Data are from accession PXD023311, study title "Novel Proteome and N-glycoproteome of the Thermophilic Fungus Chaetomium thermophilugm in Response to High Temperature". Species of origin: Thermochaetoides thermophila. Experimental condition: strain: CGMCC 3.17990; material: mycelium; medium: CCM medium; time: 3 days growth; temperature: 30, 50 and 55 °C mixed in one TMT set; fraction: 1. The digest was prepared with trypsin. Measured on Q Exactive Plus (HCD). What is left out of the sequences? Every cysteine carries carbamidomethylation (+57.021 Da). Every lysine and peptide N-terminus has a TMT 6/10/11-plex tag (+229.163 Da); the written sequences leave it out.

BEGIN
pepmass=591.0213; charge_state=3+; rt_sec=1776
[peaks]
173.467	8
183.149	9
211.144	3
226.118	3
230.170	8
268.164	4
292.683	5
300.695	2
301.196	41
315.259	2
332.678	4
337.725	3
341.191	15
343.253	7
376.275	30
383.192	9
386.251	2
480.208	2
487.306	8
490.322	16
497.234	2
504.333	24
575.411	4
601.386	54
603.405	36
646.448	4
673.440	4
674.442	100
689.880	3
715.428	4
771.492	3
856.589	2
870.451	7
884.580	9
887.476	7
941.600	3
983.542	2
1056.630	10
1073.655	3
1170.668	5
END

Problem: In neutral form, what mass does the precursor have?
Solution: 1770.042 Da, where the mass equals 3 times (m/z − 1.00728).

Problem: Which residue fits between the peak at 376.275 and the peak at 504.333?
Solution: The gap comes to 128.058. The residue that fits is glutamine (Q), residue mass 128.059.

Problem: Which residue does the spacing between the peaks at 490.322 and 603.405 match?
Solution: The gap comes to 113.083. The residue that fits is leucine or isoleucine (L/I), residue mass 113.084.

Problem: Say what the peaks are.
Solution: b4 = 674.442, y3 = 601.386, y3^2+ = 301.196, b3 = 603.405, y1 = 376.275, y2 = 504.333, b2 = 490.322, b8 = 1056.630, b6 = 884.580, internal-PI-28 = 183.149, internal-PIGD = 383.192, y2-17 = 487.306, tag ion = 230.170, y6-17 = 870.451, b1 = 343.253, y6 = 887.476, y3-17^2+ = 292.683, b9 = 1170.668, y4 = 715.428, a4 = 646.448, a3 = 575.411, internal-PIG = 268.164, internal-PI = 211.144, b5 = 771.492, b7 = 941.600, internal-PQ = 226.118, a6 = 856.589, internal-PIGDN = 497.234, y7-17 = 983.542, a1 = 315.259

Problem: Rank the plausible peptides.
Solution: LFLAPIGDNPQK - confident